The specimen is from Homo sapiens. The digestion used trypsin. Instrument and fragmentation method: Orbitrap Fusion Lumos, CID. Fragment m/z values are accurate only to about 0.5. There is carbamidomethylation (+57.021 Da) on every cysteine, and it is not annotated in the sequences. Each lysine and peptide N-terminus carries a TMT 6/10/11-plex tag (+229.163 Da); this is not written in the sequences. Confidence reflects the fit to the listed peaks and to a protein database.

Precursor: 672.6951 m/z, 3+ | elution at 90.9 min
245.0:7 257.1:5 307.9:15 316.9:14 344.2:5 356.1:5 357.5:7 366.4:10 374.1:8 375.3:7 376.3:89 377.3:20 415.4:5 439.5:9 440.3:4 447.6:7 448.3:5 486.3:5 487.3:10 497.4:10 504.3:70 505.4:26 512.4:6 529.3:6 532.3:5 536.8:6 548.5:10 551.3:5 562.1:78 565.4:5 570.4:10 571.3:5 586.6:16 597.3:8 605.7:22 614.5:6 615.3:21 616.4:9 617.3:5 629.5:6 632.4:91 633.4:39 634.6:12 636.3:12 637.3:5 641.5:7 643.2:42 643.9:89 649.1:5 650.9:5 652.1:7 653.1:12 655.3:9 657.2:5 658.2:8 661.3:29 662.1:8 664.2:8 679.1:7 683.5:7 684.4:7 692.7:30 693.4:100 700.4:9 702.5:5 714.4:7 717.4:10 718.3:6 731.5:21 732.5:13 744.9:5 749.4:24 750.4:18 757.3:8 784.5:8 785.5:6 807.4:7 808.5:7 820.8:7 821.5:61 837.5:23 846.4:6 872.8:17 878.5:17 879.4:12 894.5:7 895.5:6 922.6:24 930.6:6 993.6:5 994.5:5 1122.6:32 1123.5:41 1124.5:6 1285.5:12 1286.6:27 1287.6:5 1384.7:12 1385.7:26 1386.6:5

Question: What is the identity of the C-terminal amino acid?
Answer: K, lysine.

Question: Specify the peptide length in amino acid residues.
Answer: It has 13 residues.

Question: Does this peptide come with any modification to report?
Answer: No modification to report.

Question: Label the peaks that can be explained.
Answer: y(1) = 376.3 | y(2) = 504.3 | y(3) = 632.4 | y(3)^2 = 316.9 | y(4) = 731.5 | y(4)^2 = 366.4 | y(5) = 894.5 | y(6)^2 = 512.4 | b(3) = 565.4 | b(4) = 636.3 | b(5) = 749.4 | b(6) = 878.5 | b(7) = 993.6 | b(7)^2 = 497.4 | b(8) = 1122.6 | b(8)^2 = 562.1 | b(9) = 1285.5 | b(9)^2 = 643.2 | b(10) = 1384.7 | b(10)^2 = 692.7 | y(2)-17 = 487.3 | y(3)-18 = 614.5 | y(3)-17 = 615.3 | y(4)-17 = 714.4 | y(10)-18^2 = 717.4 | y(1) 13C = 377.3 | y(2) 13C = 505.4 | y(3)-17 13C = 616.4 | y(3) 13C = 633.4 | b(4) 13C = 637.3 | y(4) 13C = 732.5 | b(6) 13C = 879.4

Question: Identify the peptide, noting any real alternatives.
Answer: TYAAIEDEYVQQK (confidence 99%)

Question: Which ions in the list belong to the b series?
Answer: b3, b4, b5, b6, b7, b8, b9 and b10.